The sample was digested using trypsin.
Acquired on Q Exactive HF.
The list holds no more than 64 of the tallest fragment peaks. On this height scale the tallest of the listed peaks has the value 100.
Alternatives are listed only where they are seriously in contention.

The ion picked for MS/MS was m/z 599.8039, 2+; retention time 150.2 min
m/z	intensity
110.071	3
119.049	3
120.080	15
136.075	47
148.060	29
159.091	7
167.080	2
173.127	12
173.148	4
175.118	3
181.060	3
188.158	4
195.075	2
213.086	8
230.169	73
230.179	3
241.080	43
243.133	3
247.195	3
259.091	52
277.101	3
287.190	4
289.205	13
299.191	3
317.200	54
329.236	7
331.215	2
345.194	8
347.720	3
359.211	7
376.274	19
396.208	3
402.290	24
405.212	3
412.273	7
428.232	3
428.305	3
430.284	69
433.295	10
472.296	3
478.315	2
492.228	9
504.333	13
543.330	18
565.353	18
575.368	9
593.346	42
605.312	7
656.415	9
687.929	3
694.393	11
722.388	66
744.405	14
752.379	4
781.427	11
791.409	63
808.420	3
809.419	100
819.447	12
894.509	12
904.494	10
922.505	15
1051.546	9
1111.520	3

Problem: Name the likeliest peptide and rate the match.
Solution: (tmt)-SLYESIEE
Reliability: 0.99

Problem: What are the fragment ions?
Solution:
mz,ion
136.075,imm(Y)
148.060,y1
230.169,tag ion
243.133,int(IE)
259.091,y2-H2O
277.101,y2
289.205,a1
317.200,b1
402.290,a2
412.273,b2-H2O
430.284,b2
565.353,a3
593.346,b3
694.393,a4
722.388,b4
781.427,a5
791.409,b5-H2O
809.419,b5
894.509,a6
904.494,b6-H2O
922.505,b6
1051.546,b7